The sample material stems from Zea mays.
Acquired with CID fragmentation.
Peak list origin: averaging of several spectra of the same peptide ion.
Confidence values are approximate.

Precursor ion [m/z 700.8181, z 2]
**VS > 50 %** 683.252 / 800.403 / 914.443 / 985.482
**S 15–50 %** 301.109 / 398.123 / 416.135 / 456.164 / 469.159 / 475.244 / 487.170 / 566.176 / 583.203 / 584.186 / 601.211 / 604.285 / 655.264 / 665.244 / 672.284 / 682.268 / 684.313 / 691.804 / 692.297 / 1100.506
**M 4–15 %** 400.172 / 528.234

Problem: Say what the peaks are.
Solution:
  475.24 y4
  604.29 y5
  800.40 y7
  914.44 y8
  985.48 y9
  1100.51 y10
  301.11 b4
  416.14 b5
  487.17 b6
  601.21 b7
  684.31 y6-NH3
  398.12 b5-H2O
  469.16 b6-H2O
  583.20 b7-H2O
  584.19 b7-NH3
  682.27 b8-H2O
  683.25 b8-NH3
  691.80 precursor-H2O^2
  692.30 precursor-NH3^2
  400.17 internal DANV
  456.16 internal PEND

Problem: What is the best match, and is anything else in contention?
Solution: {"GN(deam)GADANVPENDVK": "98%"}

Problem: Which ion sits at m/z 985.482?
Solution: It is y9 at m/z 985.482: the last 9 residues (ANVPENDVK), charge 1+.